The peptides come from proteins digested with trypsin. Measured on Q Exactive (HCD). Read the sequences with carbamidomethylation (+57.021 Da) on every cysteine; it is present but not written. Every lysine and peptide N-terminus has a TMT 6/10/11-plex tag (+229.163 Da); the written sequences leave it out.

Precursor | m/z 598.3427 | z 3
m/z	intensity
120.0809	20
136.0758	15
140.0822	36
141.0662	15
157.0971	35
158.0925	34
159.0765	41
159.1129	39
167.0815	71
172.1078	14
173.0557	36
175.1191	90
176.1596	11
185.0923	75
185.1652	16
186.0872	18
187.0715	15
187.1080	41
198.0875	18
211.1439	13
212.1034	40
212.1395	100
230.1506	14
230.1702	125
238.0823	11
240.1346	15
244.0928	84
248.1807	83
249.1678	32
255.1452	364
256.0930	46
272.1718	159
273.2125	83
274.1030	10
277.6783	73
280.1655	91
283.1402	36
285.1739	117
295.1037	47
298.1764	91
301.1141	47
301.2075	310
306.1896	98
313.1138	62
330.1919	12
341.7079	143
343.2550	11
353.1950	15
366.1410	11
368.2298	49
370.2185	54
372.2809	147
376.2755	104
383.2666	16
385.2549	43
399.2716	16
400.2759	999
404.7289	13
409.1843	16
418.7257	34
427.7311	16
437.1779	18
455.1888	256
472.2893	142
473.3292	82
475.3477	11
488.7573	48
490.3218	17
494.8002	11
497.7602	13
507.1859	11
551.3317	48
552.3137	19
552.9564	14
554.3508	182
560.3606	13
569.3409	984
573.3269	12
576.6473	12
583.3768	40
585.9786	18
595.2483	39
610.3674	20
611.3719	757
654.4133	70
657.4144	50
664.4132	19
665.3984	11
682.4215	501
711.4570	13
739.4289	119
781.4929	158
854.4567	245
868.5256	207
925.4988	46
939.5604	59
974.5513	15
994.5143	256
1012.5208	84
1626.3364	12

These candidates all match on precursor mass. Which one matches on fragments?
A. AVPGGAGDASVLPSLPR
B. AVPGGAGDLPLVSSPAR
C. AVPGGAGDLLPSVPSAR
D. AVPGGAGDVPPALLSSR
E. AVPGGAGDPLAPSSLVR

Candidate A: AVPGGAGDASVLPSLPR. Per candidate, the matched b and y ions number 17 for A, 10 for B, 9 for C, 9 for D and 9 for E.

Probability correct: 0.99
What each peak is: 175.1191 is y1 | 272.1718 is y2 | 385.2549 is y3 | 472.2893 is y4 | 569.3409 is y5 | 285.1739 is y5++ | 781.4929 is y7 | 868.5256 is y8 | 939.5604 is y9 | 301.2075 is b1 | 400.2759 is b2 | 554.3508 is b4 | 611.3719 is b5 | 739.4289 is b7 | 854.4567 is b8 | 925.4988 is b9 | 1012.5208 is b10 | 158.0925 is y1-NH3 | 255.1452 is y2-NH3 | 368.2298 is y3-NH3 | 551.3317 is y5-H2O | 552.3137 is y5-NH3 | 664.4132 is y6-H2O | 665.3984 is y6-NH3 | 994.5143 is b10-H2O | 273.2125 is a1 | 372.2809 is a2 | 583.3768 is a5 | 141.0662 is int AS-H2O | 157.0971 is int PS-CO | 159.0765 is int AS | 159.1129 is int SV-CO | 167.0815 is int PS-H2O | 173.0557 is int GD | 185.0923 is int PS | 186.0872 is int GGA | 187.0715 is int DA | 187.1080 is int SV | 211.1439 is int LP | 212.1034 is int PGG | 244.0928 is int AGD | 256.0930 is int DAS-H2O | 274.1030 is int DAS | 280.1655 is int LPS-H2O | 283.1402 is int PGGA | 298.1764 is int LPS | 301.1141 is int GAGD | 455.1888 is int PGGAGD | 230.1702 is tag ion